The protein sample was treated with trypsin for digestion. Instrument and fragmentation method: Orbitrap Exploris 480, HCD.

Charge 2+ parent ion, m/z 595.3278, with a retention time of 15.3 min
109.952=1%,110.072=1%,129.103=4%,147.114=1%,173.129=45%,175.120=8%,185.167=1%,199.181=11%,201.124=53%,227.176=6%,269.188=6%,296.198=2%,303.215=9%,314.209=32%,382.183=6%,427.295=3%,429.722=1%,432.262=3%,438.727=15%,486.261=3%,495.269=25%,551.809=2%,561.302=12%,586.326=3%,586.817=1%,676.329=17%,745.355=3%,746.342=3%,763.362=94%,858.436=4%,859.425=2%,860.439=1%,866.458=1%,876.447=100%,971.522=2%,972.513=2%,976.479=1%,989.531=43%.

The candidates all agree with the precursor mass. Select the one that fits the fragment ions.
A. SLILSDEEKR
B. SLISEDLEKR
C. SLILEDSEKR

A

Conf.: very high
Annotated peaks:
m/z 173.129: a2
m/z 175.120: y1
m/z 199.181: int LI-CO
m/z 201.124: b2
m/z 227.176: int LI
m/z 296.198: b3-H2O
m/z 303.215: y2
m/z 314.209: b3
m/z 382.183: y6^2+
m/z 427.295: b4
m/z 429.722: y7-H2O^2+
m/z 432.262: y3
m/z 438.727: y7^2+
m/z 486.261: y8-H2O^2+
m/z 495.269: y8^2+
m/z 551.809: y9^2+
m/z 561.302: y4
m/z 586.326: p-H2O^2+
m/z 586.817: p-NH3^2+
m/z 676.329: y5
m/z 745.355: y6-H2O
m/z 746.342: y6-NH3
m/z 763.362: y6
m/z 858.436: y7-H2O
m/z 859.425: y7-NH3
m/z 876.447: y7
m/z 971.522: y8-H2O
m/z 972.513: y8-NH3
m/z 989.531: y8